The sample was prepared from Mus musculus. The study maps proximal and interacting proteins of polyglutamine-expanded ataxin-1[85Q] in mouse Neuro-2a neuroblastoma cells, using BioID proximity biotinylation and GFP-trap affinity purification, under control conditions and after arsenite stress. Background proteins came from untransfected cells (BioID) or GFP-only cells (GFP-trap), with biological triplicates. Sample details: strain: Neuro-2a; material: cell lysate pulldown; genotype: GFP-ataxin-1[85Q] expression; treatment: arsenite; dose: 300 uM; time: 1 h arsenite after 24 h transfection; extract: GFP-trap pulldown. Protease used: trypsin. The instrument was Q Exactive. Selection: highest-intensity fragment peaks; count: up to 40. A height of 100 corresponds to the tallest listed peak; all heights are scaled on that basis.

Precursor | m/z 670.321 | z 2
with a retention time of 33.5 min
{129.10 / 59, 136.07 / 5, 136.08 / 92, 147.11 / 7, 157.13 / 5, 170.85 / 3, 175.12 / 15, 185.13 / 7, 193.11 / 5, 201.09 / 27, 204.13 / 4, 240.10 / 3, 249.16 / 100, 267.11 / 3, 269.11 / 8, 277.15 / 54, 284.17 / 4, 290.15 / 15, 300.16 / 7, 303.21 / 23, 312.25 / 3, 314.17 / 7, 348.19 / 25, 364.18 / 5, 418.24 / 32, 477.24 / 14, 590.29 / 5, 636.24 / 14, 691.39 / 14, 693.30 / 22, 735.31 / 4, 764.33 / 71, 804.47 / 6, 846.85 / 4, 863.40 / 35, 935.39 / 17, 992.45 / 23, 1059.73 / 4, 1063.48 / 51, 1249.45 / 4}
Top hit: YLAEVACGDDRK
Estimated confidence: secure
Also possible: none
Modified residues: none
Molecular formula: C56H90N16O20S
Monoisotopic mass: 1338.6238 Da
Bond coverage: 9 of 11
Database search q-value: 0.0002
Labelled peaks: 129.10 [y1-H2O]; 136.08 [immonium Y]; 147.11 [y1]; 157.13 [internal LA-CO]; 185.13 [internal LA]; 201.09 [internal AE]; 249.16 [a2]; 277.15 [b2]; 300.16 [internal AEV]; 303.21 [y2]; 314.17 [internal LAE]; 348.19 [b3]; 418.24 [y3]; 477.24 [b4]; 590.29 [y5]; 693.30 [y6]; 764.33 [y7]; 863.40 [y8]; 992.45 [y9]; 1063.48 [y10]